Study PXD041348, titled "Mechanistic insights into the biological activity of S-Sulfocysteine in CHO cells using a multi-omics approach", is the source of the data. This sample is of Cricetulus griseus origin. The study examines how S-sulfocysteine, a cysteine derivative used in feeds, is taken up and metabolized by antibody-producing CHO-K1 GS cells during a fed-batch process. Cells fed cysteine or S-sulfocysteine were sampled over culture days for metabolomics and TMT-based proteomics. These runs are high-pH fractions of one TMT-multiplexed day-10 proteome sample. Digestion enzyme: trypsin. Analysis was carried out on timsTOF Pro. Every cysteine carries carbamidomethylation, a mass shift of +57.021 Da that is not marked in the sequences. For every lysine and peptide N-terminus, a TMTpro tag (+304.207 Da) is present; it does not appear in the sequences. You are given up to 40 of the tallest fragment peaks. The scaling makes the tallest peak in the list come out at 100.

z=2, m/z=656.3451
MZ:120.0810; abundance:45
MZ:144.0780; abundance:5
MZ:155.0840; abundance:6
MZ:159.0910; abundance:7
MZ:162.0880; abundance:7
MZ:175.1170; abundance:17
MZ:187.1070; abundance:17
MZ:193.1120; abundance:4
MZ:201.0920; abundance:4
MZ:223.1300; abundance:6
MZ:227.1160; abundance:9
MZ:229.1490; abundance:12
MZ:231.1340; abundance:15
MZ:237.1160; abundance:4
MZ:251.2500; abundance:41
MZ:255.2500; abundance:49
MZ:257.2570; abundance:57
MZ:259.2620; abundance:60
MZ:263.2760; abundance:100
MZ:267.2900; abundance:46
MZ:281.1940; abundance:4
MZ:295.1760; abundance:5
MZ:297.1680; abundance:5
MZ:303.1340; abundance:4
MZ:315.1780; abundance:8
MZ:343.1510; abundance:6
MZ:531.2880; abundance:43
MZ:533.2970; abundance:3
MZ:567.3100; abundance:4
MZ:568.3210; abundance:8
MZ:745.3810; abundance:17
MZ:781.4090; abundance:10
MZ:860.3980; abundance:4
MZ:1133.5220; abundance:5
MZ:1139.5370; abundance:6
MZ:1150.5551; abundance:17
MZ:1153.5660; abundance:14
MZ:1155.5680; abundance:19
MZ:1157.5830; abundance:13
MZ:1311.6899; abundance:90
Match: FDVDIGGER, confident
PTMs: only the fixed ones
Calculated mass: 1310.6791 Da
Precursor error: -2.6 ppm
Share of listed intensity explained: 29%
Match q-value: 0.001
Peptide ends: one end was not made by the enzyme
Peak identities: F immonium at 120.0810, y(1) at 175.1170, y(4)-NH3(2+) at 201.0920, y(5) at 531.2880, b(2) at 567.3100, y(7) at 745.3810, b(4) at 781.4090, y(8) at 860.3980, prec at 1311.6899